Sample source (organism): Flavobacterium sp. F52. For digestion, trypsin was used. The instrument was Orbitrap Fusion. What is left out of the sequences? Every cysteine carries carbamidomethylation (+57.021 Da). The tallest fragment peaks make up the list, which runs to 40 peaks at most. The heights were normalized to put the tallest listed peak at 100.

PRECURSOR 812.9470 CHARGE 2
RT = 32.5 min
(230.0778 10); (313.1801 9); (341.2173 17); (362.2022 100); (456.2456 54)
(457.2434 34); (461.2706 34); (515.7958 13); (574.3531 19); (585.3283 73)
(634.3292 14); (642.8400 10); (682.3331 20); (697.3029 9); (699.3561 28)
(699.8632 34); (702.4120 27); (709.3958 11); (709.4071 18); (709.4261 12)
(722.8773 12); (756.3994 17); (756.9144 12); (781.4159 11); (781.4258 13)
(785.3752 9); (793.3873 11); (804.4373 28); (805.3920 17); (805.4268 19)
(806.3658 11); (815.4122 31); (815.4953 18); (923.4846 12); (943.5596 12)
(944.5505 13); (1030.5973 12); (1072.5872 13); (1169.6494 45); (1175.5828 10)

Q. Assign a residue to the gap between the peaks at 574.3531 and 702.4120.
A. Peak-to-peak difference 128.0589; matches glutamine (Q), residue mass 128.0586.

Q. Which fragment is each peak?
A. 362.2022 (y3+) | 461.2706 (y4+) | 574.3531 (y5+) | 702.4120 (y6+) | 815.4953 (y7+) | 943.5596 (y8+) | 1072.5872 (y9+) | 1169.6494 (y10+) | 585.3283 (y10++) | 642.8400 (y11++) | 699.8632 (y12++) | 756.3994 (y13++) | 341.2173 (b3+) | 456.2456 (b4+) | 682.3331 (b6+) | 923.4846 (b8+) | 634.3292 (y11-NH3++) | 804.4373 (p-NH3++) | 230.0778 (int(ND))

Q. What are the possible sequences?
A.
1) LLNDPEQLQLVSQK, probability 99%

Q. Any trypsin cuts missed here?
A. None present.